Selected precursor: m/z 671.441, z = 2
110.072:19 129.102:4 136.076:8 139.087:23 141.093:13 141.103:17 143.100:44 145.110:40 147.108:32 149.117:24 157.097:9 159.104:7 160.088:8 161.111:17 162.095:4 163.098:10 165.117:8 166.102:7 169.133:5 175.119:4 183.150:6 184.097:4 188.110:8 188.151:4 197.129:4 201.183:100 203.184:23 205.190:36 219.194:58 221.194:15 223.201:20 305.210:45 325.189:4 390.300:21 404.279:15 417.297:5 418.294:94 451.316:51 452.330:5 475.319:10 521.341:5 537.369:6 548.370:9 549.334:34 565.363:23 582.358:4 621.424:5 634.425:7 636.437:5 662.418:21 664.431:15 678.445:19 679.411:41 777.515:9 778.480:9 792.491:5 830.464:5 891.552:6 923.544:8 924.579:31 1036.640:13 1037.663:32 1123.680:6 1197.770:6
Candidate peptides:
- (itraq8)-IFVGGIK(itraq8)	0.80
- (itraq8)-IFVGGLK(itraq8)	0.15
Precursor neutral mass: 1340.867 Da
Fragment ions (first sequence): {"y1": 451.316, "y3": 621.424, "y4": 678.445, "y5": 777.515, "y6": 924.579, "b1": 418.294, "b2": 565.363, "b3": 664.431, "b5": 778.480, "b6": 891.552, "a1": 390.300, "a2": 537.369, "a3": 636.437, "whole tag": 305.210}

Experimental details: In terms of species, the sample is from Acanthochromis polyacanthus. The sample: material: whole brain; time: juvenile, 5 weeks old; extract: protein, tryptic peptides, SCX fractionated; mixed channels: control and elevated CO2 (short-term, long-term, inter-generational) for sensitive and tolerant parental phenotypes. Digestion: trypsin. Measured on Q Exactive HF.